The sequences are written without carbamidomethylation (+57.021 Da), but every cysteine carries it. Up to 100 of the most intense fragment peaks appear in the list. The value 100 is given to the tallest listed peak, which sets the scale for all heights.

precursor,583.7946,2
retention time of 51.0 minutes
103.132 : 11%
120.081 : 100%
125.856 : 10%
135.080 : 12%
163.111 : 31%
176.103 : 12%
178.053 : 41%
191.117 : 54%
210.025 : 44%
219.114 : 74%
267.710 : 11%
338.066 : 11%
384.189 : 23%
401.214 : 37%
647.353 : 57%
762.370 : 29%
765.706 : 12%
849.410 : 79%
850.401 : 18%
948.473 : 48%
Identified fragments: {"401.214": "y3", "647.353": "y5", "762.370": "y6", "849.410": "y7", "948.473": "y8", "219.114": "b2", "384.189": "y3-NH3", "191.117": "a2", "120.081": "immonium F"}
Proposed peptides: {"FAVSDFVPER": "99%"}
Modifications: none
Theoretical neutral mass: 1165.5768 Da
Precursor error: -1.8 ppm
Intensity explained: 70%
Backbone bonds with an ion: 5 of 9
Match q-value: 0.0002
Measured neutral mass: 1165.575 Da

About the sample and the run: The proteins had been digested by trypsin. Instrument used: Q Exactive. Fragmentation used: HCD.